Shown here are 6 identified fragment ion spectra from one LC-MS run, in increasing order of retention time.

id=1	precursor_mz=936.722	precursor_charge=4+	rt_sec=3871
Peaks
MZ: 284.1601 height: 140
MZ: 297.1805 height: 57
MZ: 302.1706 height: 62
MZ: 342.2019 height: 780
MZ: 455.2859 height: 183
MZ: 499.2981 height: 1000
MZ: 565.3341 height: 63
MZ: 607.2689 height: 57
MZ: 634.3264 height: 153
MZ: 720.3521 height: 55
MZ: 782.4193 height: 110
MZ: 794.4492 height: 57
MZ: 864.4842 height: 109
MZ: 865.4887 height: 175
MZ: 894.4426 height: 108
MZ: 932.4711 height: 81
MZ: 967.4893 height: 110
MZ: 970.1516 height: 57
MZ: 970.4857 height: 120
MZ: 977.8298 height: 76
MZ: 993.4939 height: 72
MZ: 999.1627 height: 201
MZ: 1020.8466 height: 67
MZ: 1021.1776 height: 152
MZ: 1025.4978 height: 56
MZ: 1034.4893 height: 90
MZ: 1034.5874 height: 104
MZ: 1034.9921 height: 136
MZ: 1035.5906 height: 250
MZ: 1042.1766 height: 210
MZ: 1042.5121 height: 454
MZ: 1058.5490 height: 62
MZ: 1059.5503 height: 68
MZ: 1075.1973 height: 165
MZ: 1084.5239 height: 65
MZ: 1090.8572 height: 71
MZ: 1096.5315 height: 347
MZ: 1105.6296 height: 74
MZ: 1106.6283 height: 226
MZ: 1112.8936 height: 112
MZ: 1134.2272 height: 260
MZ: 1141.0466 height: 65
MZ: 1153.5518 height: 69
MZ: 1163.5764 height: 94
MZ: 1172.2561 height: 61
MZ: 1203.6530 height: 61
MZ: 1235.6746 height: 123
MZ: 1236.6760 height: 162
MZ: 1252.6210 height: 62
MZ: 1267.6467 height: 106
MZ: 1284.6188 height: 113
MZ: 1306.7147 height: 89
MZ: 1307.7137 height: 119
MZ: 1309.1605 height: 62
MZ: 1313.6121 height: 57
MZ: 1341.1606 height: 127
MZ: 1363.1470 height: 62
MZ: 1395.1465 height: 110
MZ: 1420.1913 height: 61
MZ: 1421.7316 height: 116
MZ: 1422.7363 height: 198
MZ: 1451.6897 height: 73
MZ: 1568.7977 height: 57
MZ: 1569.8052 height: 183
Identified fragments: 499.2981 is y4, 342.2019 is b3, 1042.5121 is y26+++ iso1, 1096.5315 is y27+++, 1134.2272 is y28+++, 1042.1766 is y26+++, 999.1627 is y25+++, 455.2859 is b4, 634.3264 is y11++, 1341.1606 is y22++, 970.4857 is y24+++ iso1, 1284.6188 is y21++, 782.4193 is y7, 967.4893 is y16++, 894.4426 is y22+++, 1267.6467 is y11, 1252.6210 is y21-CH4SO++, 1309.1605 is y22-CH4SO++, 1203.6530 is y11-CH4SO, 970.1516 is y24+++, 720.3521 is PHPQLM[+15.9949] internal
Putative peptide: DLILYESNIINEYIDERFPHPQLM[+15.9949]PADPVQR with an M+2 precursor
Confidence: 0.90
Monoisotopic mass: 3740.8508 Da | Precursor neutral mass: 3742.859 Da (M+2 peak)

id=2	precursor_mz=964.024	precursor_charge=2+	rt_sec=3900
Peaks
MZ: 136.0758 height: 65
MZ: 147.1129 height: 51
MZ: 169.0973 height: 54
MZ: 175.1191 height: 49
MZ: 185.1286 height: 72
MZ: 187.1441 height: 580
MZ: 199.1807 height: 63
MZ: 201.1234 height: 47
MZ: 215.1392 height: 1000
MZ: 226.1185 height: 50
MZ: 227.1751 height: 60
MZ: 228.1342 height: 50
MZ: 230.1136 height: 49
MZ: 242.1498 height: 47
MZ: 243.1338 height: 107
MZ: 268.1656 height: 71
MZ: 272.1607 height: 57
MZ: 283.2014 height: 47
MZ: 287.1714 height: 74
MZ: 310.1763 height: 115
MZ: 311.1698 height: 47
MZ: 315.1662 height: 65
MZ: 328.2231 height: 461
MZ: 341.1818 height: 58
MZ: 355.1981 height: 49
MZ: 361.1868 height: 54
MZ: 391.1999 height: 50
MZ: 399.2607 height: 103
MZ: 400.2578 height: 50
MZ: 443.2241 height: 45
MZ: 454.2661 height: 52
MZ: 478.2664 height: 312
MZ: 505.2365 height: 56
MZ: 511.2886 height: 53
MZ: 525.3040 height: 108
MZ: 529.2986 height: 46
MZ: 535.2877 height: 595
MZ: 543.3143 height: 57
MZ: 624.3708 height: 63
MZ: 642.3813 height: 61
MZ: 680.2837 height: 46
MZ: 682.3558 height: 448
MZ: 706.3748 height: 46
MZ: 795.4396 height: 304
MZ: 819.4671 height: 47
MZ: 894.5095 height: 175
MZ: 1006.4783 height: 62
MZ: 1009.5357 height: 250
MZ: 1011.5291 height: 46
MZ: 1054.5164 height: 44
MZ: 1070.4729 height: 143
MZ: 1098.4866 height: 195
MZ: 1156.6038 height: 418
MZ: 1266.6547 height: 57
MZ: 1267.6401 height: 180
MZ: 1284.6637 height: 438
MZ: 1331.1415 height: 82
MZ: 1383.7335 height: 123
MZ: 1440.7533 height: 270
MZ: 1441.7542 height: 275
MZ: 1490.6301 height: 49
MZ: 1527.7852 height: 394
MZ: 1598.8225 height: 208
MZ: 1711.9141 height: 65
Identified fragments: 215.1392 is b2, 535.2877 is y5, 187.1441 is a2, 328.2231 is b3, 682.3558 is y6, 1284.6637 is y11, 1156.6038 is y10, 1527.7852 is y14, 478.2664 is y4, 795.4396 is y7, 1441.7542 is y13 iso1, 1440.7533 is y13, 1009.5357 is y9, 1598.8225 is y15, 1267.6401 is y11-NH3, 894.5095 is y8, 1383.7335 is y12, 310.1763 is y2, 525.3040 is b6-H2O, 399.2607 is b4, 185.1286 is LA internal, 315.1662 is ASGV internal, 136.0758 is imm Y, 1711.9141 is y16, 624.3708 is b7-H2O, 199.1807 is LL-CO internal, 642.3813 is b7, 227.1751 is LL internal, 1266.6547 is y11-H2O, 272.1607 is LAS internal, 543.3143 is b6, 169.0973 is PA internal, 147.1129 is y1, 228.1342 is VQ internal, 226.1185 is GPA internal
Putative peptide: TLLASGVQFDVLFGPAYK with an M+1 precursor
Confidence: 0.99
Monoisotopic mass: 1925.0299 Da | Precursor neutral mass: 1926.033 Da (M+1 peak)

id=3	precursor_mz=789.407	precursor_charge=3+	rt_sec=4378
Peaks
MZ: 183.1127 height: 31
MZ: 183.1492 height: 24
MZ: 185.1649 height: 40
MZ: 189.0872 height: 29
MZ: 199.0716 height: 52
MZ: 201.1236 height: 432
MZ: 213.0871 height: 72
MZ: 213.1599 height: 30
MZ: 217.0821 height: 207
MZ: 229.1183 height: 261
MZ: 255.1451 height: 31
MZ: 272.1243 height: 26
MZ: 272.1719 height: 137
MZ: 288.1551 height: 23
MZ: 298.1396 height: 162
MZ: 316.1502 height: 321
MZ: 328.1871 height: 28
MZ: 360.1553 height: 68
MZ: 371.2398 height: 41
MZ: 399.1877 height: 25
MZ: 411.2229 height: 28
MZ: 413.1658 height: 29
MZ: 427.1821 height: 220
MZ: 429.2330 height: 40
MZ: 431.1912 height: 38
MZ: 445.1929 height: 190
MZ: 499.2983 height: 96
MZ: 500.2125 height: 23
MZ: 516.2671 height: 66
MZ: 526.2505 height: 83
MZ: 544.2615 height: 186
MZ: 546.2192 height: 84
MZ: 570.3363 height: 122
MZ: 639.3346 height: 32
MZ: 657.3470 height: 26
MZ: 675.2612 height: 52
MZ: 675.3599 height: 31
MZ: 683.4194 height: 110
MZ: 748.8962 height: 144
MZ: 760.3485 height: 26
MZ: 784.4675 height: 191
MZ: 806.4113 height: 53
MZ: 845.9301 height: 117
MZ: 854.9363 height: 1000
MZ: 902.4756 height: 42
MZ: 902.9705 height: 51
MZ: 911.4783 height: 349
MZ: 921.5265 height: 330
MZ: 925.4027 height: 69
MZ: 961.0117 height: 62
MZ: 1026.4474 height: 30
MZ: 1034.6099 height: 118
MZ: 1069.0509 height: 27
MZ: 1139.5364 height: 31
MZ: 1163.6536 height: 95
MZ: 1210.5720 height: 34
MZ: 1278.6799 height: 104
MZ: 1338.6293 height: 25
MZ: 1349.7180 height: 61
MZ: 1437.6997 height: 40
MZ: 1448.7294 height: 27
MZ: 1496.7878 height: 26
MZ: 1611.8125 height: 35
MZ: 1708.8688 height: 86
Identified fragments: 854.9363 is y16++, 201.1236 is a2, 911.4783 is y17++, 921.5265 is y9, 316.1502 is b3, 229.1183 is b2, 427.1821 is b4-H2O, 217.0821 is SE internal, 784.4675 is y8, 445.1929 is b4, 544.2615 is b5, 298.1396 is b3-H2O, 748.8962 is y14++, 272.1719 is y2, 570.3363 is y6, 1034.6099 is y10, 845.9301 is y16-H2O++, 683.4194 is y7, 1278.6799 is y12, 499.2983 is y5, 1163.6536 is y11, 1708.8688 is y16, 546.2192 is PDFAD internal, 526.2505 is b5-H2O, 213.0871 is PD internal, 360.1553 is PDF internal, 516.2671 is a5, 961.0117 is y18++, 1349.7180 is y13, 806.4113 is y15++, 199.0716 is SE-H2O internal, 675.2612 is PDFADE internal, 902.9705 is y17-NH3++, 902.4756 is y17-H2O++, 371.2398 is y3, 185.1649 is VL-CO internal, 429.2330 is LSEV internal, 431.1912 is PDFA internal, 1611.8125 is y15, 639.3346 is b6-H2O, 675.3599 is y13++, 255.1451 is y2-NH3, 213.1599 is VL internal, 189.0872 is SE-CO internal, 1069.0509 is y20++, 657.3470 is b6, 1496.7878 is y14, 288.1551 is a3
Putative peptide: DLSEVLPDFADELHTLAGAVPR with an M+1 precursor
Confidence: 0.99
Monoisotopic mass: 2364.1961 Da | Precursor neutral mass: 2365.199 Da (M+1 peak)

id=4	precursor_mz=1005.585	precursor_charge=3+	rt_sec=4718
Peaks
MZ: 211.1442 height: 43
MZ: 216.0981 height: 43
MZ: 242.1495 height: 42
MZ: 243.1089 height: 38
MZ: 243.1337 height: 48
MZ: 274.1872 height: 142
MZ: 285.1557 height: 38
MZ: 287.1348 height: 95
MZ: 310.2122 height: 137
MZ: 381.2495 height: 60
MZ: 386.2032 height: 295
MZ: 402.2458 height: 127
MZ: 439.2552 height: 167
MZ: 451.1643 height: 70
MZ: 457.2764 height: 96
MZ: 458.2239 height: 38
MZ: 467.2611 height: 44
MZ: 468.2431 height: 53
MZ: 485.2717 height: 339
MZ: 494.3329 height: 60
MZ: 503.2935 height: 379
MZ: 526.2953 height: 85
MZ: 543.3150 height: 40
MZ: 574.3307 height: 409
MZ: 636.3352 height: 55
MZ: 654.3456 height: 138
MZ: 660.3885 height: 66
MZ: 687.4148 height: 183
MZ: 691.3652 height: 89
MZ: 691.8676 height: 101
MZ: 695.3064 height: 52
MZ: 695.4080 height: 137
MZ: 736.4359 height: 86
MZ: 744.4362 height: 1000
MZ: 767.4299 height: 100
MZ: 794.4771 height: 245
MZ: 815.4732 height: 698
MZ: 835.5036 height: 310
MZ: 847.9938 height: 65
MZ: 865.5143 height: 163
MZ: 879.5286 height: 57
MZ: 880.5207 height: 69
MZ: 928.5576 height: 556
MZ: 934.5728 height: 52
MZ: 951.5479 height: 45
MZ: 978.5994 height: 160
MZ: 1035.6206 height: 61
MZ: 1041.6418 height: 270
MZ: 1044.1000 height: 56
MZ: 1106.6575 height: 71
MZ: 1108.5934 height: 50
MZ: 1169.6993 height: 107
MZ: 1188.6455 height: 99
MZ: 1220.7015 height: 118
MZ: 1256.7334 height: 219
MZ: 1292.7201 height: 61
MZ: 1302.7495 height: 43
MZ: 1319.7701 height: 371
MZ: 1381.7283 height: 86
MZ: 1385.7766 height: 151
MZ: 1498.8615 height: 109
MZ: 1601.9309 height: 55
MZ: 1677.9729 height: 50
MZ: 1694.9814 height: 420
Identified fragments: 744.4362 is y7, 815.4732 is y8, 928.5576 is y9, 1694.9814 is y16, 574.3307 is y5, 503.2935 is y4, 1319.7701 is b14, 485.2717 is b5, 386.2032 is b4, 1041.6418 is y10, 794.4771 is b8, 1256.7334 is y12, 687.4148 is y6, 439.2552 is PVLE internal, 865.5143 is b9, 978.5994 is b10, 1385.7766 is y13, 274.1872 is y2, 654.3456 is PVLESQ internal, 695.4080 is b7, 310.2122 is VPL internal, 402.2458 is y3, 1220.7015 is b13, 1498.8615 is y14, 1169.6993 is y11, 457.2764 is a5, 287.1348 is TGQ internal, 1106.6575 is b12, 847.9938 is y16++, 1035.6206 is b11, 381.2495 is PLVA internal, 494.3329 is PLVAL internal, 468.2431 is b5-NH3, 243.1337 is LE internal, 467.2611 is b5-H2O, 211.1442 is PL internal, 1302.7495 is b14-NH3, 216.0981 is SQ internal, 242.1495 is QL internal, 285.1557 is GQV internal, 243.1089 is GAN internal, 458.2239 is LESQ internal
Putative peptide: VTGQVPLVALGANVPVLESQLLAGLATQVR with an M+1 precursor
Confidence: 0.99
Monoisotopic mass: 3012.7336 Da | Precursor neutral mass: 3013.733 Da (M+1 peak)

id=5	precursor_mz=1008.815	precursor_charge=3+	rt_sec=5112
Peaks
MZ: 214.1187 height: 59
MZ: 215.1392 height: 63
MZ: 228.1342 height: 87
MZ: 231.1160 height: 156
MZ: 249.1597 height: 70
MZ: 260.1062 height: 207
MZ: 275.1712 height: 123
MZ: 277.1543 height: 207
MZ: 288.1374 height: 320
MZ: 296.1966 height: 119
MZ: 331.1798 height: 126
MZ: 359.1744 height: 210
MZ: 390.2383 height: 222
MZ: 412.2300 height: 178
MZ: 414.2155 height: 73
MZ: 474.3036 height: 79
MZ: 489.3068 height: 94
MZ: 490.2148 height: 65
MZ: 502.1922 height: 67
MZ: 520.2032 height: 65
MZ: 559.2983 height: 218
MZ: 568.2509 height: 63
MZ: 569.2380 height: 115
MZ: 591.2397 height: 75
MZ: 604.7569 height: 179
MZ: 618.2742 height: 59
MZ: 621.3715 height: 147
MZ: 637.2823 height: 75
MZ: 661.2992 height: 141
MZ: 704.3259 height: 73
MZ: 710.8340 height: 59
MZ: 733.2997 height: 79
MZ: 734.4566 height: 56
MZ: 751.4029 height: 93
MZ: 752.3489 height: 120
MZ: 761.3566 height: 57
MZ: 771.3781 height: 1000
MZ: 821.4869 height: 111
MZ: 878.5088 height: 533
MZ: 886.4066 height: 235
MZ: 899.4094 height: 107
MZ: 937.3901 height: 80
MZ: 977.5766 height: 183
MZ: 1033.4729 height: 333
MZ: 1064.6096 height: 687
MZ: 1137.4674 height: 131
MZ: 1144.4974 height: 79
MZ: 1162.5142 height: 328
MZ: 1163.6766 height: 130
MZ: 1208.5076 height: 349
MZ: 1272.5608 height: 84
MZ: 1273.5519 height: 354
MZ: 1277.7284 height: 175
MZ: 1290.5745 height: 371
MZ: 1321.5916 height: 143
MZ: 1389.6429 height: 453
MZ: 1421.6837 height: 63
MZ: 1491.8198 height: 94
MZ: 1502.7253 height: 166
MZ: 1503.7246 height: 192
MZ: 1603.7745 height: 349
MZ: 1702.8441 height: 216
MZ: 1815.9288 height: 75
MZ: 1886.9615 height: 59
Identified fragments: 771.3781 is y7, 1389.6429 is y12, 1290.5745 is y11, 1273.5519 is y11-NH3, 1208.5076 is b12, 1603.7745 is y14, 1033.4729 is y9, 1162.5142 is y10, 288.1374 is b3, 886.4066 is y8, 559.2983 is y5, 1702.8441 is y15, 359.1744 is b4, 260.1062 is MQ internal, 1503.7246 is y13 iso1, 412.2300 is y4, 1502.7253 is y13, 231.1160 is b2, 1321.5916 is b13, 1137.4674 is b11, 331.1798 is a4, 275.1712 is y3, 228.1342 is VQ internal, 1272.5608 is y11-H2O, 937.3901 is b9, 733.2997 is b7, 1144.4974 is y10-H2O, 1815.9288 is y16, 637.2823 is y11-NH3++, 490.2148 is b5, 520.2032 is QEFD internal, 568.2509 is PDFHA internal, 215.1392 is TL internal, 618.2742 is b6, 1886.9615 is y17
Putative peptide: VMGAMQDGFAEAIVTLVQEFDPDFHAGK with an M+1 precursor
Confidence: 0.99
Monoisotopic mass: 3022.4205 Da | Precursor neutral mass: 3023.423 Da (M+1 peak)

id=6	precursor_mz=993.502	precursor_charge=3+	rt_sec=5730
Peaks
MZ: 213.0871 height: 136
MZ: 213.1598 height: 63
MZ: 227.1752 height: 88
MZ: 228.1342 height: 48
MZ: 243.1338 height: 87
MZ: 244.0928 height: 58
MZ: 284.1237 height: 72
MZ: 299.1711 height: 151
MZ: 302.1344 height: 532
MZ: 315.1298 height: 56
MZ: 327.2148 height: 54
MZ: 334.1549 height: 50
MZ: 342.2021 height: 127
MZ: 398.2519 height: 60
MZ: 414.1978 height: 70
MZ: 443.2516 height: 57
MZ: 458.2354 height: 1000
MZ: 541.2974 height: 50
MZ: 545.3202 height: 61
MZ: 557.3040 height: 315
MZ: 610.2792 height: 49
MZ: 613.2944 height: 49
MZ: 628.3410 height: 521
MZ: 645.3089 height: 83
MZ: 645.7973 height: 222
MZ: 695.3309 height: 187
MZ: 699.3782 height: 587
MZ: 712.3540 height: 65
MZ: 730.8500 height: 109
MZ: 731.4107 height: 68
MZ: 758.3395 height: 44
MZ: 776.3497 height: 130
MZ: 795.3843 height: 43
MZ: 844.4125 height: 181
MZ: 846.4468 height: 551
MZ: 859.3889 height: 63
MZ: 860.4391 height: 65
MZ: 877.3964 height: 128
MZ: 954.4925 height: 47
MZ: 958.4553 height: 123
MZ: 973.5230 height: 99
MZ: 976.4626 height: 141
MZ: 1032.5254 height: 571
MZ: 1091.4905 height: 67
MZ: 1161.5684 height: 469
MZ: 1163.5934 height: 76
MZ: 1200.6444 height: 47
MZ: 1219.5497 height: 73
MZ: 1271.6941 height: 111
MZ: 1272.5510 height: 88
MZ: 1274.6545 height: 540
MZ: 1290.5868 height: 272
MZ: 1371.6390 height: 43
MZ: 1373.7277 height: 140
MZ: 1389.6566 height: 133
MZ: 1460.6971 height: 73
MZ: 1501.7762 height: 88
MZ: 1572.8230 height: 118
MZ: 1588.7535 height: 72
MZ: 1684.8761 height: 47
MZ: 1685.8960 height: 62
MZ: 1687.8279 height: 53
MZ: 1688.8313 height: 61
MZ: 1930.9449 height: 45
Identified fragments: 458.2354 is y4, 699.3782 is y7, 846.4468 is y8, 302.1344 is y3, 628.3410 is y6, 557.3040 is y5, 1290.5868 is b12, 299.1711 is QAV internal, 976.4626 is b9, 213.0871 is PD internal, 1389.6566 is b13, 776.3497 is b7, 877.3964 is b8, 342.2021 is b3, 958.4553 is b9-H2O, 227.1752 is b2, 243.1338 is LE internal, 645.3089 is b6, 1460.6971 is b14, 1219.5497 is b11, 1588.7535 is b15, 284.1237 is y3-H2O, 414.1978 is VDQA internal, 1091.4905 is b10, 859.3889 is b8-H2O, 213.1598 is VL internal, 1688.8313 is b16 iso1, 398.2519 is AAVR internal, 244.0928 is DQ internal, 443.2516 is b4, 315.1298 is DQA internal, 327.2148 is AVR internal, 1687.8279 is b16, 228.1342 is QV internal, 758.3395 is b7-H2O, 1371.6390 is b13-H2O
Putative peptide: LLDTSDMTVDQAVAQVLEW[+15.9949]FAAVRPDA with an M+1 precursor
Confidence: 0.90
Monoisotopic mass: 2976.4539 Da | Precursor neutral mass: 2977.484 Da (M+1 peak)

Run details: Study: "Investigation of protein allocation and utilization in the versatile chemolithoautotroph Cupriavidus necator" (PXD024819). Sample source (organism): Cupriavidus necator H16. The study asks how the chemolithoautotroph Cupriavidus necator H16 allocates its proteome across growth conditions. Cells were grown in chemostats limited by fructose, formate, succinate or ammonium, with the dilution (growth) rate raised stepwise from 0.05 to 0.25 per hour. Steady-state proteomes were quantified label-free and used to constrain a resource balance analysis model. The sample: strain: H16 (DSM 428); genome: GCA_000009285.2; material: whole cells; setting: chemostat steady state; medium: minimal medium, ammonium limitation (fructose carbon source); dilution rate: 0.20 per hour. Proteolysis was carried out with trypsin. Fragmentation was carried out by HCD, with Q Exactive HF as the instrument.